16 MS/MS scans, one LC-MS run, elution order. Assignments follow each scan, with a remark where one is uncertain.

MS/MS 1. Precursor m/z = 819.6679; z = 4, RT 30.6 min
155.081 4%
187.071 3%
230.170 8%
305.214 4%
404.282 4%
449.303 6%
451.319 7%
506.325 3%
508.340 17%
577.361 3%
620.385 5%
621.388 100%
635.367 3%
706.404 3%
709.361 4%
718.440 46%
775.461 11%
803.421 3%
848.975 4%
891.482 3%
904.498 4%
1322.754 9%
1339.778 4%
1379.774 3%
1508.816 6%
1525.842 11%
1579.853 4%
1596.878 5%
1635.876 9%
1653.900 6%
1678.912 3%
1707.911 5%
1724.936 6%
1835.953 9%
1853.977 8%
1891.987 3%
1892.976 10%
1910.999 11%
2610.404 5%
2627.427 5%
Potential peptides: no confident match
Measured neutral mass: 3274.642 Da

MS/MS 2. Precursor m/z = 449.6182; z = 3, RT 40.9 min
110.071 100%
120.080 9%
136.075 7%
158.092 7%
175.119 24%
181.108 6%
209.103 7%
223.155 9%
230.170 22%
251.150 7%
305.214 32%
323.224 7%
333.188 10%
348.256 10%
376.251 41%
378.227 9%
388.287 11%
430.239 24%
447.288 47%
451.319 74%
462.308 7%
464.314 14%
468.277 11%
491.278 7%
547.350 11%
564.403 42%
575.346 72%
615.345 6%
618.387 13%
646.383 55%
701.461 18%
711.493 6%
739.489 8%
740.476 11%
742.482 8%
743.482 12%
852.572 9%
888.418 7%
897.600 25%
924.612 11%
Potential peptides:
* (tmtpro)-GLGNHLK(tmtpro) (tentative)
Measured neutral mass: 1345.833 Da
Assigned peaks: H immonium (110.071), intact tag (305.214), y1 (451.319), y2 (564.403), a4 (618.387), b4 (646.383), y3 (701.461)

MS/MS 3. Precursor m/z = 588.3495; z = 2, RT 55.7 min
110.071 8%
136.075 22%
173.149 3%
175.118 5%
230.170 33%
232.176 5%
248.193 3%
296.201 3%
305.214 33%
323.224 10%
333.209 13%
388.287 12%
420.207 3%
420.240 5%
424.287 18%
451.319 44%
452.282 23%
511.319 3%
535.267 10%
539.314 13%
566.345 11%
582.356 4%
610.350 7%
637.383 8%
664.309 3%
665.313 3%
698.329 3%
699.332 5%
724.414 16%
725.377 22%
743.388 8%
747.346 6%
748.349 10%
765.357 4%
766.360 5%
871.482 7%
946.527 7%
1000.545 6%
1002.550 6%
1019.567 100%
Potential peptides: no peptide assigned
Measured neutral mass: 1174.684 Da

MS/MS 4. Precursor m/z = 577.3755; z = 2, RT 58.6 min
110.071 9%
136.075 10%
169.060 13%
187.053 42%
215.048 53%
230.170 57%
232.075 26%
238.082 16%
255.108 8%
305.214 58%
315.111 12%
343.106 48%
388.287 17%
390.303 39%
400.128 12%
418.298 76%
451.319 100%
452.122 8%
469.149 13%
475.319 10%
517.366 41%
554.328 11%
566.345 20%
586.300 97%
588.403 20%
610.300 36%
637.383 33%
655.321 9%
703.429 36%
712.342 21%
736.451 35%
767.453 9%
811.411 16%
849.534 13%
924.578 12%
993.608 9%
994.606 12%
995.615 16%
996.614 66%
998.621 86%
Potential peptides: no peptide assigned
Measured neutral mass: 1152.736 Da

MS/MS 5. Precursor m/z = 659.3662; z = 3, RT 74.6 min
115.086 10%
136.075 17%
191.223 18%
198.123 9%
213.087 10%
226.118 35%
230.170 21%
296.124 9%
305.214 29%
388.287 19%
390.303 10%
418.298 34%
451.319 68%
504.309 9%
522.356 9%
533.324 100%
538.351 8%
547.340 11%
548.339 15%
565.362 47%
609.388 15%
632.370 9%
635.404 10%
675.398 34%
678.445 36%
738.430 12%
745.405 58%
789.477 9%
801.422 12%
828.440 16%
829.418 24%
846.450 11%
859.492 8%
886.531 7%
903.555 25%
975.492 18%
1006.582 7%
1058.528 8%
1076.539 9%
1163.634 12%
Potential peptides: no peptide assigned
Measured neutral mass: 1975.077 Da

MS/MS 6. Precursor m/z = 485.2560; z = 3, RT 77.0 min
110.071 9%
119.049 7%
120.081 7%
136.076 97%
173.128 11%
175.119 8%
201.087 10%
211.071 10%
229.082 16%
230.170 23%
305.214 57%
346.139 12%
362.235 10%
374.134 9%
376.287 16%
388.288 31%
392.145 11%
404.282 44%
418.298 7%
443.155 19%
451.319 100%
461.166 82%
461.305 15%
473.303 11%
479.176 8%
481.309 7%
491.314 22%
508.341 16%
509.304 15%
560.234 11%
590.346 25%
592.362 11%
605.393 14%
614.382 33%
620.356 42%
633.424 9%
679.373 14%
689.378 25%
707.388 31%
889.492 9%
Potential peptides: unassigned
Measured neutral mass: 1452.746 Da

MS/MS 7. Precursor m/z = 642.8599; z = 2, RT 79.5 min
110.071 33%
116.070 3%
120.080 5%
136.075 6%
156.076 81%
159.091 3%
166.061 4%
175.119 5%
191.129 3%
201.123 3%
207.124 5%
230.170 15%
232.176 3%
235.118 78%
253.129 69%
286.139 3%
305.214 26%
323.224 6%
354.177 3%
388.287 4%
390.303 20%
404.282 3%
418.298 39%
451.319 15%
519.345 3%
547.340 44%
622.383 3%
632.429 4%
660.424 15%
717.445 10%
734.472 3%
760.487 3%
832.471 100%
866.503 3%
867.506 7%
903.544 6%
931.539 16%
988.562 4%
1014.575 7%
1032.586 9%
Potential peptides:
* (tmtpro)-LEIGTEYR (tentative)
Measured neutral mass: 1283.705 Da
Assigned peaks: Y immonium (136.075), y1 (175.119), intact tag (305.214), a1 (390.303), b1 (418.298), a2 (519.345), b2 (547.340), a3 (632.429), b3 (660.424), b4 (717.445)

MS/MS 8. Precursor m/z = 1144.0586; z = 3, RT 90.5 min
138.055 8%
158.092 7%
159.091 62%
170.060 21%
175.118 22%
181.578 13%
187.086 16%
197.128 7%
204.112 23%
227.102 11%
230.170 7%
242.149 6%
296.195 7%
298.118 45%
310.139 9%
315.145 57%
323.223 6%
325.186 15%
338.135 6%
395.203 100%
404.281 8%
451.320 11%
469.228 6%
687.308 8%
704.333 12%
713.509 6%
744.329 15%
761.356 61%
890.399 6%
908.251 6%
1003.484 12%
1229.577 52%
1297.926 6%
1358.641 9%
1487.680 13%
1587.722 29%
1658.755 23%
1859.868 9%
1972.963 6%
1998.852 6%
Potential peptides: no reliable match
Measured neutral mass: 3429.154 Da

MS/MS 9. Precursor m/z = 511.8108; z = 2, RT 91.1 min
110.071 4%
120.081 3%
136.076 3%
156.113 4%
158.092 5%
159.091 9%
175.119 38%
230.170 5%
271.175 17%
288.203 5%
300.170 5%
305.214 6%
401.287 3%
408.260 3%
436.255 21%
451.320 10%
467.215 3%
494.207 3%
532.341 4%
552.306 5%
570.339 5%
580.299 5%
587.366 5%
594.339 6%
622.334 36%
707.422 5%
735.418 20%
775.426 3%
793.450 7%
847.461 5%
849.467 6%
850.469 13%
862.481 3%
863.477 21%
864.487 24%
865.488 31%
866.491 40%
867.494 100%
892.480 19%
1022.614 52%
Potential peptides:
* (ac)-YIFRLLR (tentative)
Measured neutral mass: 1021.607 Da
Assigned peaks: F immonium (120.081), Y immonium (136.076), y1-NH3 (158.092), y1 (175.119), y2-NH3 (271.175), y2 (288.203), y3 (401.287), a4 (594.339), b4 (622.334), a5 (707.422), b5 (735.418), precursor (1022.614)

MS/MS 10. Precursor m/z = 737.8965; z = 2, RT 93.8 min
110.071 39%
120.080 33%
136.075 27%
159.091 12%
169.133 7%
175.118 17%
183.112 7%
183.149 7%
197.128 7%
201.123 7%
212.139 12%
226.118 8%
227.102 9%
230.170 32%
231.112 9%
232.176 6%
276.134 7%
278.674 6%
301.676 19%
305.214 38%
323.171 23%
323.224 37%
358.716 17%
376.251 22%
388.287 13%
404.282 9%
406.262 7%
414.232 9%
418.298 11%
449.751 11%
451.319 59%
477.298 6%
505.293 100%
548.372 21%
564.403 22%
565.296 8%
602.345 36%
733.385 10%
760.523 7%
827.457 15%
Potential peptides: no peptide assigned
Measured neutral mass: 1473.778 Da

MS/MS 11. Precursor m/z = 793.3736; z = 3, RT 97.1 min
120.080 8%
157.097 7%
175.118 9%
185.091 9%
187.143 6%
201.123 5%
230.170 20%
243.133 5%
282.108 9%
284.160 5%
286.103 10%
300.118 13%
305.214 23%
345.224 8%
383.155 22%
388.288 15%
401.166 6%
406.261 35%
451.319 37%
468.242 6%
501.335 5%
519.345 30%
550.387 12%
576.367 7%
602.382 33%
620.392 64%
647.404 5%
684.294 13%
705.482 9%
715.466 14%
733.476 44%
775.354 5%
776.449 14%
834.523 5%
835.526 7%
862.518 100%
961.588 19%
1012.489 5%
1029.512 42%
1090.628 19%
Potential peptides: no confident match
Measured neutral mass: 2377.099 Da

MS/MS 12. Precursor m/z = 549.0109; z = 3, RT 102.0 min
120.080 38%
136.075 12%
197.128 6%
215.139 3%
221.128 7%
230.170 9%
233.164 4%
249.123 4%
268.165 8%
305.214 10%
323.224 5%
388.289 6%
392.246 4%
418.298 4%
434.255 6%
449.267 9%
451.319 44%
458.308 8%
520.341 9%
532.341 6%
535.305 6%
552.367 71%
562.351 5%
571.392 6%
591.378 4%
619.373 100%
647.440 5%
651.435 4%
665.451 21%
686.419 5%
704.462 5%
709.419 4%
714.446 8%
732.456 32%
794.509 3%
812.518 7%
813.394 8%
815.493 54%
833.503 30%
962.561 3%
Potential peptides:
* (tmtpro)-SGVAITFLTK(tmtpro) (firm)
Modified residues: a TMTpro tag on the N-terminus and a TMTpro tag on K10
Precursor mass error: +0.1 ppm
Cleavages seen: 8 of 9
Measured neutral mass: 1644.011 Da
Assigned peaks: F immonium (120.080), int(IT-H2O) (197.128), int(IT) (215.139), int(TF-CO) (221.128), int(TF) (249.123), intact tag (305.214), b1 (392.246), b2 (449.267), y1 (451.319), a3 (520.341), y2 (552.367), a4 (591.378), b4 (619.373), y3-H2O (647.440), y3 (665.451), a5 (704.462), b5-H2O (714.446), b5 (732.456), y4-H2O (794.509), y4 (812.518), b6-H2O (815.493), b6 (833.503), b7-H2O (962.561)

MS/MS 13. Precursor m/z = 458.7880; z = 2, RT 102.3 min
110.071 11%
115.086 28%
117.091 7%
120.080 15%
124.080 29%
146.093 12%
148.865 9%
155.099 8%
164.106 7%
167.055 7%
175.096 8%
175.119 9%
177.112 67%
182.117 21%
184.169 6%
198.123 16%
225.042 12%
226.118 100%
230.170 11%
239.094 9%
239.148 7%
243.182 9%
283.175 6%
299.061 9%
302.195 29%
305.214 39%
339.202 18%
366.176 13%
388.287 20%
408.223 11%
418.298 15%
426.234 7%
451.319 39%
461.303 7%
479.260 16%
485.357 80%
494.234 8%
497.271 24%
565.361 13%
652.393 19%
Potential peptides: none found
Measured neutral mass: 915.561 Da

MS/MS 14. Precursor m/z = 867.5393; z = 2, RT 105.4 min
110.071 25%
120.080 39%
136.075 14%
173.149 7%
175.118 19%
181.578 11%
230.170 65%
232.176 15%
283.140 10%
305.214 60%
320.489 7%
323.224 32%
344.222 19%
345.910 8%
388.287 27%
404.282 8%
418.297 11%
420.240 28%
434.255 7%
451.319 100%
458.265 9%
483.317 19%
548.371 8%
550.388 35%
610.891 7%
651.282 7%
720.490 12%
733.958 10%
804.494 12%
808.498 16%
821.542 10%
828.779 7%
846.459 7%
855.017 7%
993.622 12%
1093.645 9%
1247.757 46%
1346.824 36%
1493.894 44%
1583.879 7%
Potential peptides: unassigned
Measured neutral mass: 1733.064 Da

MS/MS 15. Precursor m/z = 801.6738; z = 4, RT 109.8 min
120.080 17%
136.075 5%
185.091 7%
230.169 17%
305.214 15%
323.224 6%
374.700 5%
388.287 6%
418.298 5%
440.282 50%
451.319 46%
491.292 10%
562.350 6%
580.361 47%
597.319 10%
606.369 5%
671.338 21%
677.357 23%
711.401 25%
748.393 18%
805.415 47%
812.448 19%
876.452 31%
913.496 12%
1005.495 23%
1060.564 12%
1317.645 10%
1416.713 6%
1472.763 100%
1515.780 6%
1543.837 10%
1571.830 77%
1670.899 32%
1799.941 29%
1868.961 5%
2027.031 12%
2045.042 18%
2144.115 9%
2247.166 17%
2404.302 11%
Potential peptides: no confident match
Measured neutral mass: 3202.666 Da

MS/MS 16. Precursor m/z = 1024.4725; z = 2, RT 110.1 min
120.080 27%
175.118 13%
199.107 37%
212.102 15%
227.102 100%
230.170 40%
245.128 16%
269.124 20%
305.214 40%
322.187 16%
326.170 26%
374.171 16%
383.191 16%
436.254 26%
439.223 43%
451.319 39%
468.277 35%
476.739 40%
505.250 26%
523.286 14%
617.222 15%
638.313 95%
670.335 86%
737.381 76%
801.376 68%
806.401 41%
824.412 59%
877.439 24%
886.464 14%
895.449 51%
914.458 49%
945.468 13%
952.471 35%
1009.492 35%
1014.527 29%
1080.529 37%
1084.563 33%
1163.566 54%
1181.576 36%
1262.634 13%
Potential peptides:
* (ac)-MDEQALLGLNPNADSDFR (tentative)
Measured neutral mass: 2046.930 Da
Assigned peaks: F immonium (120.080), y1 (175.118), y2 (322.187), b5 (617.222)
Looks chimeric with: (tmtpro)-YSDMIVAAIQAEK(tmtpro) [z=2] - y1 (451.319), b3 (670.335), b4 (801.376), b5 (914.458), b7 (1084.563)

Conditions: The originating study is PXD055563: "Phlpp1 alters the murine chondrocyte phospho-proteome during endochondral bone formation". Sample: Mus musculus. Sample details: material: chondrocytes; extract: total protein (unenriched); fraction: 10. Proteins were proteolysed with trypsin. Acquisition instrument: Orbitrap Fusion Lumos.